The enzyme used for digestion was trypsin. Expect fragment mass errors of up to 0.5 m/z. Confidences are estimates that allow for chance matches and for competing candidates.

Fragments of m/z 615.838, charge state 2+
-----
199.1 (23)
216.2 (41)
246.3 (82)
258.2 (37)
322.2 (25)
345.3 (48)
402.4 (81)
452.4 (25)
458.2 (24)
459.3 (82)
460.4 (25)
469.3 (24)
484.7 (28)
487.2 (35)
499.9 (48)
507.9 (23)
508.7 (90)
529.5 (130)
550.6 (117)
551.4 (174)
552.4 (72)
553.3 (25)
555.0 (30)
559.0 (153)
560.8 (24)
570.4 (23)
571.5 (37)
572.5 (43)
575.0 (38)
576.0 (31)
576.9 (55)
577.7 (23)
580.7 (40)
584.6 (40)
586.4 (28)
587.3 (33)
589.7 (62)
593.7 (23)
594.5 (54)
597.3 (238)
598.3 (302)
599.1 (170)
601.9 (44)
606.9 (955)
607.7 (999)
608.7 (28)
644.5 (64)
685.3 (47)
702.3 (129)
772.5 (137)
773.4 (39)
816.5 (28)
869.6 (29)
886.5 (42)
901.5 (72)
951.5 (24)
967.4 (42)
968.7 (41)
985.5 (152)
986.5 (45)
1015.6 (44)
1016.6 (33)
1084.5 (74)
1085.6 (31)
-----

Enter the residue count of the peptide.
Its length is 11 residues.

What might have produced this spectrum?
NTNEKDALVVK
Conf.: secure, 99%

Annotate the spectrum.
y2 246.3, y3 345.3, y5 529.5, y6 644.5, y7 772.5, y8 901.5, y9 1015.6, y9^2+ 508.7, y10^2+ 559.0, b2 216.2, b4 459.3, b5 587.3, b6 702.3, b8 886.5, b9 985.5, b10 1084.5, b2-NH3 199.1, b6-NH3 685.3, b9-H2O 967.4, precursor-H2O^2+ 606.9, precursor-NH3^2+ 607.7, b4 13C 460.4, b9 13C 986.5, y9 13C 1016.6, b10 13C 1085.6